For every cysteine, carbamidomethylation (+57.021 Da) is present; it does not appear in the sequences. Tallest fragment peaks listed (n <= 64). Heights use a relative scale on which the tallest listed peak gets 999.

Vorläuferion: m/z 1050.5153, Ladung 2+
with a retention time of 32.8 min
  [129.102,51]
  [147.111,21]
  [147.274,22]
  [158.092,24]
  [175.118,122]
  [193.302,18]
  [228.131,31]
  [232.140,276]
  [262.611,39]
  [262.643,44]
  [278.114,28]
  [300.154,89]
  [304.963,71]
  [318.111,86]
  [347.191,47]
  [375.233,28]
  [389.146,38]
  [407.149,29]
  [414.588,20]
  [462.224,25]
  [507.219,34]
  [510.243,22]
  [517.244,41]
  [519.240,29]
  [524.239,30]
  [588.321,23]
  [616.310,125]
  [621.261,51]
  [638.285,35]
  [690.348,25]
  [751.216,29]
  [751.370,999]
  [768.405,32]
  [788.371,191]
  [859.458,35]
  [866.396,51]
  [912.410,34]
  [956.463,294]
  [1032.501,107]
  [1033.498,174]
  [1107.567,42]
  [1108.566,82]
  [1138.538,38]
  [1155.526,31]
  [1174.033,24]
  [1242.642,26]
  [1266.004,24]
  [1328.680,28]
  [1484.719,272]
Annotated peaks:
- 147.11: y1 +K
- 347.19: y3 +AE
- 462.22: y4 +N(+0.98)
- 519.24: y5 +G
- 788.37: y8 +PTA
- 956.46: y10 +PA
- 1484.72: y16
- 616.31: b6
- 129.10: y1-H2O
- 318.11: internal-DMA
- 389.15: internal-DMAA
Interpretation: VKDMAAPGTSSVPAPTAGN(+0.98)AEK
Confidence: 90%
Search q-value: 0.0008 | Protein: Probable ATP-dependent RNA helicase DDX46 (Ddx46, Q569Z5) | Location: 827-848 | Measured neutral mass: 2099.016 Da

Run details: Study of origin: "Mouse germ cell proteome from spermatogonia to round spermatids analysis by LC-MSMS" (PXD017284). Organism of origin: Mus musculus. Experimental condition: material: male germ cells; fraction: fraction 1. Digestion enzyme: trypsin. Instrument: Q Exactive HF (fragmentation by HCD).